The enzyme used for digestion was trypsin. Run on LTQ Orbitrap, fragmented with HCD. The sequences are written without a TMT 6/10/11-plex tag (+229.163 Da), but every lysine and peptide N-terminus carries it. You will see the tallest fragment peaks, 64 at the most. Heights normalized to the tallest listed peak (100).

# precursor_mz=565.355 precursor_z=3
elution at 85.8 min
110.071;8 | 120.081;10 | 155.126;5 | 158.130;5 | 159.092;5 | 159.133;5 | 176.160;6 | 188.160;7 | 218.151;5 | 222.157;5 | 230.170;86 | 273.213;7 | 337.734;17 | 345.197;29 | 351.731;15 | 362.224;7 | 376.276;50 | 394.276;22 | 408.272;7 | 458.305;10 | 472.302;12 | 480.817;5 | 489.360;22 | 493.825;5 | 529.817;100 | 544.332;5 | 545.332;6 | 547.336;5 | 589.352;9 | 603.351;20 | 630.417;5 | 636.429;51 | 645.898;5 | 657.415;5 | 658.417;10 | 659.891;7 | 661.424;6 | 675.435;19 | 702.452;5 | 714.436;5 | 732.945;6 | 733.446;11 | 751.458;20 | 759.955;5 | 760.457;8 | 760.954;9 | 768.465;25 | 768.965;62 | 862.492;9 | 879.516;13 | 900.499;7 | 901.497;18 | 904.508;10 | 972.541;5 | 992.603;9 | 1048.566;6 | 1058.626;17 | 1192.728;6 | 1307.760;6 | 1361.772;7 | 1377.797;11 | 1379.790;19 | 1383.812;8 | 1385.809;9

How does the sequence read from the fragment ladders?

From precursor m/z 565.355 and charge 3+, the neutral mass comes to 1693.043 Da.

With water plus a proton (19.018) as the starting point, the y ladder from the C-terminus reads:
y1 376.276: +357.258 = K(+229.16)
y2 489.360: +113.084 = L/I
y3 636.429: +147.069 = F
y4 751.458: +115.029 = D
y5 879.516: +128.058 = Q
y6 992.603: +113.087 = L/I
Mass difference, last y ion to MH+: 701.45 = possibly D + K(+229.16), after taking off the terminal +229.16

b series, read from the N-terminus, starting from a proton (1.007):
b1 345.197: +344.190 = D with the terminal +229.16
b2 702.452: +357.255 = K(+229.16)
b 1058.626: +356.174 = an unread stretch
Between the last b ion and the whole peptide (MH+ - H2O): 617.41 = an unread stretch

The peptide assignment is DKIQDFLK, for which the calculated mass is 1693.038 Da. The steps do not tell L from I, so the letters chosen there are not shown by the ladders.

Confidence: 0.99
Fragment matches: [(529.82, "b5++"), (230.17, "cleaved tag"), (636.43, "y3"), (376.28, "y1"), (345.20, "b1"), (489.36, "y2"), (603.35, "b6++"), (751.46, "y4"), (675.44, "y7++"), (1058.63, "b5"), (351.73, "b2++"), (879.52, "y5"), (472.30, "b4++"), (733.45, "y4-H2O"), (120.08, "Imm-F"), (862.49, "y5-NH3"), (992.60, "y6"), (659.89, "b7++"), (408.27, "b3++"), (714.44, "internal KIQD"), (702.45, "b2")]